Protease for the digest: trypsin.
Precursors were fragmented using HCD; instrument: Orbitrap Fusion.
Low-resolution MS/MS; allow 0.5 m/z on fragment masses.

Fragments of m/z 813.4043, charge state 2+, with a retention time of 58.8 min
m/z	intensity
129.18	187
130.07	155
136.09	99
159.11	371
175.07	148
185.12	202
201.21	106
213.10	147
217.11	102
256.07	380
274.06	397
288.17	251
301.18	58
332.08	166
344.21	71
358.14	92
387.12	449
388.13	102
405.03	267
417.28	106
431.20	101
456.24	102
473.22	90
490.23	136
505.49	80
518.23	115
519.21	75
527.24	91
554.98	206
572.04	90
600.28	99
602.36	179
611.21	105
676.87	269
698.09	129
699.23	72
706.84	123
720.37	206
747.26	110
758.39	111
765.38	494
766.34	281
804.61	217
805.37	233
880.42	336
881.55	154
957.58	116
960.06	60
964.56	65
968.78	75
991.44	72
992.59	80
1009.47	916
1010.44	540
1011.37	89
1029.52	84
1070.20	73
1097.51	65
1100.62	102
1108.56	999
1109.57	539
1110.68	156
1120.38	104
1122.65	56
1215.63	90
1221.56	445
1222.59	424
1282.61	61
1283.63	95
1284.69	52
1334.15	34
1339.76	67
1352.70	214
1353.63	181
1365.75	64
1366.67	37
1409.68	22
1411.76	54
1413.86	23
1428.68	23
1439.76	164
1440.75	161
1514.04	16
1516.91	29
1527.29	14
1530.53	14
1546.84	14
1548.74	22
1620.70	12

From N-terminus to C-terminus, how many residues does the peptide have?
It has 13 residues.

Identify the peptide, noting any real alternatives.
WSMLVEDYGKELR
Confidence: 0.99

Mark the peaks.
y9 = 1108.56; y8 = 1009.47; y8 M+1 = 1010.44; y9 M+1 = 1109.57; y6 = 765.38; b3-H2O = 387.12; y10 = 1221.56; y10 M+1 = 1222.59; b2 = 274.06; b2-H2O = 256.07; y7 = 880.42; y6 M+1 = 766.34; y11²⁺ = 676.87; b3 = 405.03; y2 = 288.17; precursor-H2O²⁺ = 804.61; y11 = 1352.70; y12²⁺ = 720.37; y9²⁺ = 554.98; y11 M+1 = 1353.63; y5 = 602.36; y12 = 1439.76; y12 M+1 = 1440.75; y7 M+1 = 881.55; y1 = 175.07; a4 = 490.23; b4 = 518.23; y3 = 417.28; y10²⁺ = 611.21; b3-H2O M+1 = 388.13; imm(Y) = 136.09; b5-NH3 = 600.28; y4-H2O = 527.24; y8²⁺ = 505.49; y8-H2O = 991.44

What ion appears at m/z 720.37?
The ion y12²⁺ accounts for m/z 720.37: the last 12 residues (SMLVEDYGKELR), charge 2+.

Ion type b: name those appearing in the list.
b2, b3 and b4.

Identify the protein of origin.
26S proteasome non-ATPase regulatory subunit 12 (XELAEV_18044260mg, A0A974BYQ1), residues 316 to 328 (not unique: other genes encoding it, 1).